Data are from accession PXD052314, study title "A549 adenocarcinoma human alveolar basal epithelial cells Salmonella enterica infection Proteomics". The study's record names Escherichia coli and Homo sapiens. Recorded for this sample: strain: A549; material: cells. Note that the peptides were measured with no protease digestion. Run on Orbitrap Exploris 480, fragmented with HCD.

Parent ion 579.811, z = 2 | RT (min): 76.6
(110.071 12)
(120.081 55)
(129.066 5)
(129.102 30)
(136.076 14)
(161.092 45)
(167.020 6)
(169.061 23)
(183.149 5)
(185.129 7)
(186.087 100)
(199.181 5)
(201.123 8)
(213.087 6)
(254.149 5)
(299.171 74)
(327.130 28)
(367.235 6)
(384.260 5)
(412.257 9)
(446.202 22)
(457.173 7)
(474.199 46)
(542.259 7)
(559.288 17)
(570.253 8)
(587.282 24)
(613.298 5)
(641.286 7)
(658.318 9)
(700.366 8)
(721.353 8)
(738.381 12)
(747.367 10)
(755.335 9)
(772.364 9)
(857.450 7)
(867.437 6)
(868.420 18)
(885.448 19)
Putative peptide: GQLLPDNFIAA
Confidence in the match: 99%
Other candidates: none found
Theoretical neutral mass: 1157.6081 Da
Share of listed intensity explained: 72%
Observed mass: 1157.607 Da
Residues the ladder does not order: G1-Q2, P5-N7
Fragment matches:
- 120.081: Imm-F
- 161.092: y2
- 169.061: b2-NH3
- 185.129: internal-IA
- 186.087: b2
- 213.087: internal-PD
- 299.171: b3
- 327.130: internal-PDN
- 384.260: a4
- 412.257: b4
- 474.199: internal-PDNF
- 587.282: internal-PDNFI
- 658.318: internal-PDNFIA
- 721.353: b7-NH3
- 738.381: b7
- 747.367: y7
- 857.450: a8
- 867.437: b8-H2O
- 868.420: b8-NH3
- 885.448: b8